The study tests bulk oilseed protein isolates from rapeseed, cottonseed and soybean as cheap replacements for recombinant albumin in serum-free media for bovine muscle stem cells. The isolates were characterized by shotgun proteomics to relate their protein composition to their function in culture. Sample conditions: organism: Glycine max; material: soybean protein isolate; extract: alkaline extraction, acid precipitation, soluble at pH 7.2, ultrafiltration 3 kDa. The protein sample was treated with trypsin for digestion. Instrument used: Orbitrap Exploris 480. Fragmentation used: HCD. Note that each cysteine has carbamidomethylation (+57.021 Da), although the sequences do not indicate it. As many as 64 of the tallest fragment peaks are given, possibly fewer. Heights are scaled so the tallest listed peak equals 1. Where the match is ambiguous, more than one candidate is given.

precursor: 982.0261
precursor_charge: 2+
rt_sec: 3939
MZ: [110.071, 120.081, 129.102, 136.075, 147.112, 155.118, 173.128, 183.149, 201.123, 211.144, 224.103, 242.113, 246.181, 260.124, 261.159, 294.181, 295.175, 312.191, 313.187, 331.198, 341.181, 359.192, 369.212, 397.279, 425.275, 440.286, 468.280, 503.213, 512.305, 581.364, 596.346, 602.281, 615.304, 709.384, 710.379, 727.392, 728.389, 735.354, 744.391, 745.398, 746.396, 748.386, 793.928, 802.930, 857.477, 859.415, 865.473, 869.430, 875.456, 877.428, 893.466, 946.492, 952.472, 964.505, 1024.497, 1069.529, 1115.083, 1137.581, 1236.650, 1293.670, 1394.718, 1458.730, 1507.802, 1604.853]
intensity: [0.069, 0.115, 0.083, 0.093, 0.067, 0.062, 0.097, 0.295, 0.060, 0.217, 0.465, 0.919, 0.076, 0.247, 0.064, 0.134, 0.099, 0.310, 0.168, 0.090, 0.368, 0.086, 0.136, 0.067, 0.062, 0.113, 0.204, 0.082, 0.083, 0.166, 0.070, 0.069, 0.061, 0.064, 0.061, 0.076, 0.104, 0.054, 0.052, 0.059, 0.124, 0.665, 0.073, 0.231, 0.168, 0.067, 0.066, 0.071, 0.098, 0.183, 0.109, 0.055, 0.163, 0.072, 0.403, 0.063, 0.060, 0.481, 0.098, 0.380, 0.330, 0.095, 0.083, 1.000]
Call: ASTVPLTGVIFEPFEEVK
Probability correct: 0.99
Modifications: none | Molecular formula: C92H143N19O28 | Monoisotopic mass: 1962.0350 Da | Error: +1.4 ppm | Intensity explained: 74% | Termini: one end was not made by the enzyme
Identified fragments:
* 147.112 = y1
* 246.181 = y2
* 748.386 = y6
* 877.428 = y7
* 1024.497 = y8
* 1137.581 = y9
* 1236.650 = y10
* 1293.670 = y11
* 1394.718 = y12
* 1507.802 = y13
* 1604.853 = y14
* 802.930 = y14++
* 260.124 = b3
* 359.192 = b4
* 727.392 = b8
* 129.102 = y1-H2O
* 859.415 = y7-H2O
* 745.398 = y13-H2O++
* 793.928 = y14-H2O++
* 242.113 = b3-H2O
* 341.181 = b4-H2O
* 709.384 = b8-H2O
* 331.198 = a4
* 173.128 = int TV-CO
* 183.149 = int PL-CO
* 201.123 = int TV
* 211.144 = int PL
* 261.159 = int IF
* 294.181 = int PLT-H2O
* 312.191 = int PLT
* 369.212 = int PLTG
* 468.280 = int PLTGV
* 503.213 = int EPFE
* 581.364 = int PLTGVI
* 602.281 = int PFEEV
* 120.081 = imm(F)